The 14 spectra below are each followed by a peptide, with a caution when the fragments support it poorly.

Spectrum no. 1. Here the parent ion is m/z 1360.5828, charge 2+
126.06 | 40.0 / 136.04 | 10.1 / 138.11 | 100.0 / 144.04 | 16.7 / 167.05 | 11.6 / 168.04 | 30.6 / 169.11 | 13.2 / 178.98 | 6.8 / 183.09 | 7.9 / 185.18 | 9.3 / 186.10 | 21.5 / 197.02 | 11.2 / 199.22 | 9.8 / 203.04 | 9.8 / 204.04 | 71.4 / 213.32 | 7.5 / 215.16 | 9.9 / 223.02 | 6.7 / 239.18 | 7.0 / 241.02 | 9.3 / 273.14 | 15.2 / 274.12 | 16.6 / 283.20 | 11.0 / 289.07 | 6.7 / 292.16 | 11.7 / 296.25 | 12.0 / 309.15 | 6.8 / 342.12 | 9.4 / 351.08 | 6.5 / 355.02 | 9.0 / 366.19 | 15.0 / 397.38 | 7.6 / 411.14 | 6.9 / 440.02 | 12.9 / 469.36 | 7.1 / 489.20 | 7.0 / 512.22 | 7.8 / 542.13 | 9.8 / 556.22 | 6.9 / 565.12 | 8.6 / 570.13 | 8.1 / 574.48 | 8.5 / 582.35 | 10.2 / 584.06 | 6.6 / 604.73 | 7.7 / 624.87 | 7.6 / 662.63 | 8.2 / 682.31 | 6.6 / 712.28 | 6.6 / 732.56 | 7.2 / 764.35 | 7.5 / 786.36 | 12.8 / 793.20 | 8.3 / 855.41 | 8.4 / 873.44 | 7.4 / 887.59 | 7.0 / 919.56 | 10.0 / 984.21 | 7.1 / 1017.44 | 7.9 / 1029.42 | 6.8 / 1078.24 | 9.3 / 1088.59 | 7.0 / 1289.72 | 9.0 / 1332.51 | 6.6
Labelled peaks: none made
Candidates: no confident match

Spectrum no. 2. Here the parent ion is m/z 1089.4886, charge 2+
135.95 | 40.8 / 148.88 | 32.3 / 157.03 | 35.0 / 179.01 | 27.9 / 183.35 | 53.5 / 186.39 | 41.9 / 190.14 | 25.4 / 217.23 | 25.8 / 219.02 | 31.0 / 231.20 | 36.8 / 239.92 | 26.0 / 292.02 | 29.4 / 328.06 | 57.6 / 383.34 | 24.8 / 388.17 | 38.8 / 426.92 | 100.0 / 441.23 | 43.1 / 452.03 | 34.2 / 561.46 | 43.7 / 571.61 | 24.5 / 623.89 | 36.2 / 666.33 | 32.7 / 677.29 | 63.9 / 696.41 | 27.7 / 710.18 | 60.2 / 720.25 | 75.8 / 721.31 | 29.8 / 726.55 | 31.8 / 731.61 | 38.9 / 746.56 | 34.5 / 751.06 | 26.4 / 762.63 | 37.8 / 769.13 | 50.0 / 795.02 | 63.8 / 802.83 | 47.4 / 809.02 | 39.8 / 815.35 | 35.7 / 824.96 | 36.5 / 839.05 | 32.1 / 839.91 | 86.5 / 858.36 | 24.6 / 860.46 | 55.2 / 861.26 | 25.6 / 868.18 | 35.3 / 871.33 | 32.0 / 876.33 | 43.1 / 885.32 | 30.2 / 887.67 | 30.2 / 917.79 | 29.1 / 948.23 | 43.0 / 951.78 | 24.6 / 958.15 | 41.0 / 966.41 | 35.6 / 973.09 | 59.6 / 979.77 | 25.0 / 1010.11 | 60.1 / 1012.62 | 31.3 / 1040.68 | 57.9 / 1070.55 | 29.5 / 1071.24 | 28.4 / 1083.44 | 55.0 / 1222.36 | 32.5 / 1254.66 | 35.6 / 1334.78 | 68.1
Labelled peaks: none made
Candidates: unidentified

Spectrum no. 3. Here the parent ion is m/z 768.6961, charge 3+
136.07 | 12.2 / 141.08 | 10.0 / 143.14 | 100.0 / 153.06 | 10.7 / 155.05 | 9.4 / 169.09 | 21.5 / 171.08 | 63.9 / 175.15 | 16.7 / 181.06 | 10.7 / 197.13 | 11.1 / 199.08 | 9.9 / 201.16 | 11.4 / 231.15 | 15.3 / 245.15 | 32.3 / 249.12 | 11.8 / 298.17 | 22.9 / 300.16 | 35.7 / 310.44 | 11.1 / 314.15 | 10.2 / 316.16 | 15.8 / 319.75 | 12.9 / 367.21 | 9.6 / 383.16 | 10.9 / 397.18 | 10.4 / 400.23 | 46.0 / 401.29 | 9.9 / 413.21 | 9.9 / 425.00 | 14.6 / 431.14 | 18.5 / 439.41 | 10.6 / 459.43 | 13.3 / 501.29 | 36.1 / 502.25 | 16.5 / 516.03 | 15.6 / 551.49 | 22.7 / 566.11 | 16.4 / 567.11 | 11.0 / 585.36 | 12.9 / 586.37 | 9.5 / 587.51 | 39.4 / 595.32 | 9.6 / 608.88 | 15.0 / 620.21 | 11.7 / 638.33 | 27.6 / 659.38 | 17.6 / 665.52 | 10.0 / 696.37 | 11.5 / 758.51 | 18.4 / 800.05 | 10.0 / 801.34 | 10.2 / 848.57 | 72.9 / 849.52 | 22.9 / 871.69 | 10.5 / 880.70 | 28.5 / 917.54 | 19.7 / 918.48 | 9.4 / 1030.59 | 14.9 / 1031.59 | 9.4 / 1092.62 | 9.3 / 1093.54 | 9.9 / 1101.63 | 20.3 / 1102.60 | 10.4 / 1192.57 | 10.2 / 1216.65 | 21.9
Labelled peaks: {"143.14": "a2+", "153.06": "b2-H2O+", "171.08": "b2+", "175.15": "y1+", "300.16": "b3+", "319.75": "y5++", "400.23": "y3+", "401.29": "y3+ iso1", "459.43": "y8-H3PO4++", "501.29": "y4+", "502.25": "y4+ iso1", "551.49": "y10-H3PO4++", "587.51": "y16-H3PO4+++ or y15+++", "608.88": "y11-H3PO4++", "638.33": "y5+", "665.52": "y12-H3PO4++", "758.51": "y14-H3PO4++", "848.57": "y7+", "849.52": "y7+ iso1", "917.54": "y8-H3PO4+", "918.48": "y8-H3PO4+ iso1", "1030.59": "y9-H3PO4+", "1031.59": "y9-H3PO4+ iso1", "1101.63": "y10-H3PO4+", "1102.60": "y10-H3PO4+ iso1", "1216.65": "y11-H3PO4+"}
Candidates:
1. GIEFPM[Oxidation]ADLDALS[Phospho]PIHTPQR - confident, 99%
Protein's organism: Mus musculus

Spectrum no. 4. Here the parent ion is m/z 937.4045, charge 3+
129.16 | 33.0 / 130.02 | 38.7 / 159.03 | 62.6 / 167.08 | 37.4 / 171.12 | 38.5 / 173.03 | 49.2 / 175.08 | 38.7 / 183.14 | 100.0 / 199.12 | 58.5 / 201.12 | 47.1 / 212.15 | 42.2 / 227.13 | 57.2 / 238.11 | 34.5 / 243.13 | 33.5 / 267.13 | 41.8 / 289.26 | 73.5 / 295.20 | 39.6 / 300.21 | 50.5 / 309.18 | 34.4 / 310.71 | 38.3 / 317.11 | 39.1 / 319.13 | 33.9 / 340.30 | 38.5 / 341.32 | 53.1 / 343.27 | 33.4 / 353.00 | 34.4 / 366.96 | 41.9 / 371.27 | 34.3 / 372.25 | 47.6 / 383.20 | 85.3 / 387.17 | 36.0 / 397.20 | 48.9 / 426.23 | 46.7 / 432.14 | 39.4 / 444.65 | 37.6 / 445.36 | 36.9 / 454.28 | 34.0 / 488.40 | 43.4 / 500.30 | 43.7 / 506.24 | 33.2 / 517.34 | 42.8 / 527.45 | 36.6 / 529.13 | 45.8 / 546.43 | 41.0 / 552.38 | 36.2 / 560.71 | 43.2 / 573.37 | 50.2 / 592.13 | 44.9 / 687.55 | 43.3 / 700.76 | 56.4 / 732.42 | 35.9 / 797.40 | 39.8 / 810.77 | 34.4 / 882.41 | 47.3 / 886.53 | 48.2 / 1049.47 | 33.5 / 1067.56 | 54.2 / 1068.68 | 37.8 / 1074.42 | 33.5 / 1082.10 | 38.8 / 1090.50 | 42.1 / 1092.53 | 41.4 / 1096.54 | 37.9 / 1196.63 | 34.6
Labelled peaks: none made
Candidates: not identified

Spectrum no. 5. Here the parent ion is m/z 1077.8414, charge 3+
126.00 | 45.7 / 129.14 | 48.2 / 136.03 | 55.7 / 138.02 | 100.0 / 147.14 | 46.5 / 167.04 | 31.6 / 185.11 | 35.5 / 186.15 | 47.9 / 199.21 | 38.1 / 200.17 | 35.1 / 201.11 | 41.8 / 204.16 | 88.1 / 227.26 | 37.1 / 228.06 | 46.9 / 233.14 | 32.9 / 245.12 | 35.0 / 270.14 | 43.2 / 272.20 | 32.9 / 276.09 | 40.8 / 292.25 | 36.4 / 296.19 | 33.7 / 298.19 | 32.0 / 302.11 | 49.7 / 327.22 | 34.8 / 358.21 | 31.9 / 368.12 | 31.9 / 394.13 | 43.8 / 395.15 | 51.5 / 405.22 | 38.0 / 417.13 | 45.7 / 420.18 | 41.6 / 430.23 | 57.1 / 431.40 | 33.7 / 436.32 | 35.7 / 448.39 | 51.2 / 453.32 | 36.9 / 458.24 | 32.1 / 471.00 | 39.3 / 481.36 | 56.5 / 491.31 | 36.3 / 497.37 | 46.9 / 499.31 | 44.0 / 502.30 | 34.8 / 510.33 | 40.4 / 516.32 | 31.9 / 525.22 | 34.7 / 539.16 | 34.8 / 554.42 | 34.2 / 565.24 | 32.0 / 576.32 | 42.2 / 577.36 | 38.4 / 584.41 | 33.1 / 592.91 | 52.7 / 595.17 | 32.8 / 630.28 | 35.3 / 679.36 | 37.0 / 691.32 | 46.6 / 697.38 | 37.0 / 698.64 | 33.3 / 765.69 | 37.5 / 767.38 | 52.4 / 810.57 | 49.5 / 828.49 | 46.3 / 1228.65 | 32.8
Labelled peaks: none made
Candidates: unidentified

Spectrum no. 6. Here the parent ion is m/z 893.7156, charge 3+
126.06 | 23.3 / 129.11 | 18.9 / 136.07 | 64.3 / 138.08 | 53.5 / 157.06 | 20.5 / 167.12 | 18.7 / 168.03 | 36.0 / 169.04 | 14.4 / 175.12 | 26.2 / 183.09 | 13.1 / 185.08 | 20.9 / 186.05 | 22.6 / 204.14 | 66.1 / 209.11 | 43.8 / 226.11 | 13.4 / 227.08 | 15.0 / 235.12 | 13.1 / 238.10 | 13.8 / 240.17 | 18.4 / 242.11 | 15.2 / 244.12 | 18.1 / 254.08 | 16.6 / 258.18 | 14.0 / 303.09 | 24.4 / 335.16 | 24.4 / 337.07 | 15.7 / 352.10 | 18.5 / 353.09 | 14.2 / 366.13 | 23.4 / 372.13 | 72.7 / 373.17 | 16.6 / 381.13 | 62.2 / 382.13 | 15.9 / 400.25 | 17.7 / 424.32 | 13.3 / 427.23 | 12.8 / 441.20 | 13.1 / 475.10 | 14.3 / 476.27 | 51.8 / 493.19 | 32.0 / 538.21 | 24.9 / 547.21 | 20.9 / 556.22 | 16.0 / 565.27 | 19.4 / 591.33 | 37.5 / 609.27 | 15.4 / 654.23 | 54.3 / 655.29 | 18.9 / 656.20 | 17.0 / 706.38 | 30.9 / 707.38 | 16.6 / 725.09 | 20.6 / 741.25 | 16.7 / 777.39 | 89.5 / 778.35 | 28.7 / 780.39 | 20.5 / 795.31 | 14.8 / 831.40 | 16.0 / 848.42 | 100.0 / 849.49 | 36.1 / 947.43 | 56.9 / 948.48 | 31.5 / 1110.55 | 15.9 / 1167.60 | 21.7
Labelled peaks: {"136.07": "Imm-Y", "175.12": "y1+", "209.11": "b2+", "238.10": "a3+", "244.12": "y2-H2O+", "381.13": "b4+", "382.13": "b4+ iso1", "476.27": "y4+", "547.21": "b6-H2O+", "565.27": "b6+", "591.33": "y5+", "706.38": "y6+", "707.38": "y6+ iso1", "777.39": "y7+", "778.35": "y7+ iso1", "780.39": "b8+", "831.40": "y8-NH3+", "848.42": "y8+", "849.49": "y8+ iso1", "947.43": "y9+", "948.48": "y9+ iso1", "1110.55": "y10+", "1167.60": "y11+"}
Candidates:
1. [Ammonia-loss]-QPGDPSNTSAEDGADSGYVAADDTLSR - confident, 99%
Protein's organism: Mus musculus

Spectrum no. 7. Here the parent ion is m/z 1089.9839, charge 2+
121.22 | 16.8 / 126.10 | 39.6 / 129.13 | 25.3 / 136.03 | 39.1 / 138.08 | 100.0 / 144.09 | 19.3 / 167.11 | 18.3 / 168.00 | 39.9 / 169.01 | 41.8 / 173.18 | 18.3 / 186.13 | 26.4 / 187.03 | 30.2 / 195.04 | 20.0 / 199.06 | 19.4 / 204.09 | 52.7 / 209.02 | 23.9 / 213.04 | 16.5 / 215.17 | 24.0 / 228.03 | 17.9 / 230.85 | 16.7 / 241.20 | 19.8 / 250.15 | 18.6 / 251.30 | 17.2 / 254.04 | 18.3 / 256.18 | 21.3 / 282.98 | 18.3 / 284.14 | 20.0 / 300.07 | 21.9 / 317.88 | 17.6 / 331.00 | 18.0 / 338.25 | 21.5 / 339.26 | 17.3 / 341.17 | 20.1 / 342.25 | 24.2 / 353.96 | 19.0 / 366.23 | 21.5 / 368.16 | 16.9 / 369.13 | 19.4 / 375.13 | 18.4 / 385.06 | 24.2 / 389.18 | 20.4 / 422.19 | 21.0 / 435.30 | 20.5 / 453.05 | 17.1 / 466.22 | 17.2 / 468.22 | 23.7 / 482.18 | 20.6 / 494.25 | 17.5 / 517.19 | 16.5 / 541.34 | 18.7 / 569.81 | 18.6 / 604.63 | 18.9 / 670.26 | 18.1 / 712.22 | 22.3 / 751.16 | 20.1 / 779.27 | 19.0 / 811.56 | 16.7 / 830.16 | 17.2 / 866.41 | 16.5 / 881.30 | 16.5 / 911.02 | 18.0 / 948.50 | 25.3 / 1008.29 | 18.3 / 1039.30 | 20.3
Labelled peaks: none made
Candidates: no peptide assigned

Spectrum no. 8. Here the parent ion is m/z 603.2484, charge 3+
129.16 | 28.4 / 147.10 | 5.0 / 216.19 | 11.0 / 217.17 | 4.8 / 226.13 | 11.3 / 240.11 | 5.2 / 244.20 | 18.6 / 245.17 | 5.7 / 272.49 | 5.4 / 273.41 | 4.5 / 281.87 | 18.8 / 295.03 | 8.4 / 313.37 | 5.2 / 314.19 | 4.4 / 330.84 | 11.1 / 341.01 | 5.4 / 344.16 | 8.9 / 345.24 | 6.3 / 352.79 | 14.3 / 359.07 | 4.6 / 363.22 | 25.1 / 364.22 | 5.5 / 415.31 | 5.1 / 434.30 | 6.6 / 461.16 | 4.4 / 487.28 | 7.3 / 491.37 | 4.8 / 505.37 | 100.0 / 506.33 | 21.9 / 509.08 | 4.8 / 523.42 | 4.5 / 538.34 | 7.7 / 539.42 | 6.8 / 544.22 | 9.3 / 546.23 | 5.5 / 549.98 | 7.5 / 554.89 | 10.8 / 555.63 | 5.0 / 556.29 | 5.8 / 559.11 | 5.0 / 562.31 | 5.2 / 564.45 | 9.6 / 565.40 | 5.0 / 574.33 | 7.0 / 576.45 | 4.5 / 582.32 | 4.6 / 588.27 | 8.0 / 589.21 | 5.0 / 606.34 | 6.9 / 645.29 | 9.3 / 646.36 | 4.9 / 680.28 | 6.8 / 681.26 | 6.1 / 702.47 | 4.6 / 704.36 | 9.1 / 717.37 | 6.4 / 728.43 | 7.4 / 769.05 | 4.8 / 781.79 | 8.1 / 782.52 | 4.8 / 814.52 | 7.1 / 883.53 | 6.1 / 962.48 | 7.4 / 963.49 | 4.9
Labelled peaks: none made
Candidates: none found

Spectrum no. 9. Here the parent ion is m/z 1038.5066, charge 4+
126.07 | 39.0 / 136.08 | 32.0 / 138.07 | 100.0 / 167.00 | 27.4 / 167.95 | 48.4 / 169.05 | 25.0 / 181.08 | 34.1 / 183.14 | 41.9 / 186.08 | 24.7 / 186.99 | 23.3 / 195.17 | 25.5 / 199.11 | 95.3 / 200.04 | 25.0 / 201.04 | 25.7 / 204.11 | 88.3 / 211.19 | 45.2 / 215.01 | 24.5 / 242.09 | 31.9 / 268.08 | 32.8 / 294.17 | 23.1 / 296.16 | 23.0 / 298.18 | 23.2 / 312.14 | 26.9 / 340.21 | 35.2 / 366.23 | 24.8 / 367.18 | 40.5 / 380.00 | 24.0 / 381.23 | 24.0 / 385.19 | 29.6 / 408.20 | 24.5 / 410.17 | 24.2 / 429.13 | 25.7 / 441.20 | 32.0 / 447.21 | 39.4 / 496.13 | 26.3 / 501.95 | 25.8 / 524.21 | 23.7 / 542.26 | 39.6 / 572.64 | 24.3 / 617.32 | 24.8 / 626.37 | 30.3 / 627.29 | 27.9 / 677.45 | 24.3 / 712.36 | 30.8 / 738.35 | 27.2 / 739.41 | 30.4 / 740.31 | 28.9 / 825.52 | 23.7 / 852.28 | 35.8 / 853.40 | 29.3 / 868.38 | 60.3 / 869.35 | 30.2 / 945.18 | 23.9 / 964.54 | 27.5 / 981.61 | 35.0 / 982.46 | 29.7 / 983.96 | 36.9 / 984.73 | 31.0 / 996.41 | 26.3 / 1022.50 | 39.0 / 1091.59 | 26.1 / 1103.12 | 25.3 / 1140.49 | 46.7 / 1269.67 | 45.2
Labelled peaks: none made
Candidates: no confident match

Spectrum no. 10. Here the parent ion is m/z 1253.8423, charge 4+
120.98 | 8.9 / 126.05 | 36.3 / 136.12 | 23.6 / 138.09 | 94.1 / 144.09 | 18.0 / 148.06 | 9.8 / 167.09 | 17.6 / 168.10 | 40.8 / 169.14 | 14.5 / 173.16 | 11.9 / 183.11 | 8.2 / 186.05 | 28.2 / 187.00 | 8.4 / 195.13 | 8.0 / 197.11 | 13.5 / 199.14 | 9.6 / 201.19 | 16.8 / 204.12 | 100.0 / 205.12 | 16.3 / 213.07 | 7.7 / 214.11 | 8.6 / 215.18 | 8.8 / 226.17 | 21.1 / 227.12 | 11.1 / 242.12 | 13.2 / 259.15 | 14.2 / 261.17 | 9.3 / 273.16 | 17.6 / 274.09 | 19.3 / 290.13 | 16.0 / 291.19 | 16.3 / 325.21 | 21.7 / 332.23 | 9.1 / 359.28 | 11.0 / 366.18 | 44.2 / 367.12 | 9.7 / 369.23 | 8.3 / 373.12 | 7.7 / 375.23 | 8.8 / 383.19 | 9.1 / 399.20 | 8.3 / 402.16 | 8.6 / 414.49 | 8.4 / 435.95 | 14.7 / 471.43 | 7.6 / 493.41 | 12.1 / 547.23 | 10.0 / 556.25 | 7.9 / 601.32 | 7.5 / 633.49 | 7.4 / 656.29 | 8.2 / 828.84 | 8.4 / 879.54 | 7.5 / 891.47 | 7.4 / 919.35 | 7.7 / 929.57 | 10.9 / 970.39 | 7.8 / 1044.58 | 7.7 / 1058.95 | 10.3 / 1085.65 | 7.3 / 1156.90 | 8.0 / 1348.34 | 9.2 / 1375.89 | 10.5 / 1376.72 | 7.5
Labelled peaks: none made
Candidates: not identified

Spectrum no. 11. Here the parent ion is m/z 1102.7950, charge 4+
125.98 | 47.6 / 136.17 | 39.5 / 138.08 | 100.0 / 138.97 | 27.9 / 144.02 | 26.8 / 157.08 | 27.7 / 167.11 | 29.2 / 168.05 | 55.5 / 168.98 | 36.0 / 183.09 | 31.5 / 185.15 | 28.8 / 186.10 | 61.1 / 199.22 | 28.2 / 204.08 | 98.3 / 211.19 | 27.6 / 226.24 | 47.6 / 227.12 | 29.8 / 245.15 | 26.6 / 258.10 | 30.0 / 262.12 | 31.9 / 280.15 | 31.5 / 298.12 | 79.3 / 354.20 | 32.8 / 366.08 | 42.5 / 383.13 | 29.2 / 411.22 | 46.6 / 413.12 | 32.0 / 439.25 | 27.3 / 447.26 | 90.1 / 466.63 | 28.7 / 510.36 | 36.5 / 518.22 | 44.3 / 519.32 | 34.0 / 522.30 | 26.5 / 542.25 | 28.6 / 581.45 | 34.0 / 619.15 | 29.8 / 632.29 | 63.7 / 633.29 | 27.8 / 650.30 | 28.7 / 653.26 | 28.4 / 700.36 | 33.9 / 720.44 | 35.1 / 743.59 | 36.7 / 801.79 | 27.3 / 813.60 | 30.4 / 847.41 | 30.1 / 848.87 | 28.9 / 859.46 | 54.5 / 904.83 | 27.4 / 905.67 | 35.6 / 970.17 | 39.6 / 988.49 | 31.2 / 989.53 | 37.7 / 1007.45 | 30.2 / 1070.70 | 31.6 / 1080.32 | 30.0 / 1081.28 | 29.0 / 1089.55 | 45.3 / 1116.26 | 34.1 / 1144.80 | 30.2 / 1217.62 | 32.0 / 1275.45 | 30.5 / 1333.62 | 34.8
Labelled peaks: none made
Candidates: unidentified

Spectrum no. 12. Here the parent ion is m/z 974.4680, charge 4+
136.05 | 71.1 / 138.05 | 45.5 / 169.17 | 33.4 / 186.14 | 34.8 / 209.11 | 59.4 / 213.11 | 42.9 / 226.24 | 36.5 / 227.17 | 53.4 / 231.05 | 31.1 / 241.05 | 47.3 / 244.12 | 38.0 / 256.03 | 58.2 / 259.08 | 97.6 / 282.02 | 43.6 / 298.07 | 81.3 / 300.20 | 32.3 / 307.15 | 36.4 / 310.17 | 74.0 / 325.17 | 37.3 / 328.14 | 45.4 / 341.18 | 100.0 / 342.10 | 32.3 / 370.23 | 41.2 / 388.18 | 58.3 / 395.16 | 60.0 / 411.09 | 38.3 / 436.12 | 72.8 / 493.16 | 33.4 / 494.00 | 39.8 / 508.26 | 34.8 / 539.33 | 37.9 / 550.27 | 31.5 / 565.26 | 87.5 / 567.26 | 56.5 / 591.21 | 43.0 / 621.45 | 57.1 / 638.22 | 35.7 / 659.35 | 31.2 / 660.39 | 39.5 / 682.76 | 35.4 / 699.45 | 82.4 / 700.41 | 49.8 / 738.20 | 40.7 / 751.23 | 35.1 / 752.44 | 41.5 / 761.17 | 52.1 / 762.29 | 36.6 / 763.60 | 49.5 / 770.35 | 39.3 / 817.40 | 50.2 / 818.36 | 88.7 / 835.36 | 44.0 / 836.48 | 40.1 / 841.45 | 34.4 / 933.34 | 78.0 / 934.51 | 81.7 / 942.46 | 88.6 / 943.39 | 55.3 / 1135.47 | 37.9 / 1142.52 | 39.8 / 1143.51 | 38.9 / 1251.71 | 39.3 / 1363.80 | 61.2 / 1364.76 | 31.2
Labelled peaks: none made
Candidates: no peptide assigned

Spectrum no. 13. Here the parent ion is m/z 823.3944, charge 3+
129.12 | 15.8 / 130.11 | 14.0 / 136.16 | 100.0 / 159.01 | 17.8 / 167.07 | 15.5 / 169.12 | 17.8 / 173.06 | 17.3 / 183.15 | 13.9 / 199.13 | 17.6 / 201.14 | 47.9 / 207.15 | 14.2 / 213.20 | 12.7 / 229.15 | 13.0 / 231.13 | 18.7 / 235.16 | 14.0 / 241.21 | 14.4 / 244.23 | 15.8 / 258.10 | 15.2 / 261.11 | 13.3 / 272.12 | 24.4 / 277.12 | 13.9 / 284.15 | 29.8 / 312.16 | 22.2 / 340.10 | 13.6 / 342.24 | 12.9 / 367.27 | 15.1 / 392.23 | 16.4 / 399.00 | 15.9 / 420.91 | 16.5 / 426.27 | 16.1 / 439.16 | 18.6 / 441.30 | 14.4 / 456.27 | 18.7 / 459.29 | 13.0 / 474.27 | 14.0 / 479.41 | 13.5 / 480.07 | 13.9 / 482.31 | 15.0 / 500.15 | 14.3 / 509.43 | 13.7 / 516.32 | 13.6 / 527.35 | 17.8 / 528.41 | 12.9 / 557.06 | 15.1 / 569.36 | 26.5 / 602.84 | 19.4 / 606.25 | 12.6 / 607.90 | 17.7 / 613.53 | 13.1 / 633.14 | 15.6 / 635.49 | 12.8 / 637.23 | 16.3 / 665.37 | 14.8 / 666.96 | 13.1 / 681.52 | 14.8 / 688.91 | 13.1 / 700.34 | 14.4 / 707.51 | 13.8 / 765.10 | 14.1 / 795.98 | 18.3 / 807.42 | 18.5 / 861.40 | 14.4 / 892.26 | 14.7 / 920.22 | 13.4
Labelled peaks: none made
Candidates: no peptide assigned

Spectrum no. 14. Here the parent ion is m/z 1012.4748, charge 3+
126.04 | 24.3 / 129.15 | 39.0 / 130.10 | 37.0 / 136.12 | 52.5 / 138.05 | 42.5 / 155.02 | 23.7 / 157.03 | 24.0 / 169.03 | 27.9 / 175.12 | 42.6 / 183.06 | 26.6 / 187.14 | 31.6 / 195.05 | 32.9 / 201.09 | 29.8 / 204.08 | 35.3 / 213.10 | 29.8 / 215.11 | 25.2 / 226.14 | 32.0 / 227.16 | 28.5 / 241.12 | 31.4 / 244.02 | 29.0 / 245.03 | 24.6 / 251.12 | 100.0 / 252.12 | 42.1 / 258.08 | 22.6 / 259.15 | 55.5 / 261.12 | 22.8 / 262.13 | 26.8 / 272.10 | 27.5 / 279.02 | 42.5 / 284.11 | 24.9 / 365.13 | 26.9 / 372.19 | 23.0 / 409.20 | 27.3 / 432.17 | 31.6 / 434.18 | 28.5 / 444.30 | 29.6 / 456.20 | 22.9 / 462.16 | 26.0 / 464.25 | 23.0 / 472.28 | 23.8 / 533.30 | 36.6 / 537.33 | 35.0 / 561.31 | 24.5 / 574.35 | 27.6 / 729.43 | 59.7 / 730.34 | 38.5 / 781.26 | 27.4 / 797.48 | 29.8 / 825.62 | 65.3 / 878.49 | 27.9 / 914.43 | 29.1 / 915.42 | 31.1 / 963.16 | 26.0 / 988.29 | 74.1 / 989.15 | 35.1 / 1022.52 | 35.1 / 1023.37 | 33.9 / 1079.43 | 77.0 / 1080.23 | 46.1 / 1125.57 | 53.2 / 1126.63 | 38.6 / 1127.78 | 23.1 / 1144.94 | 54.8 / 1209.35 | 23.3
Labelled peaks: none made
Candidates: unknown

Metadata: The sample is from Mus musculus. MS used: Orbitrap Fusion Lumos. Expect fragment mass errors of up to 0.5 m/z.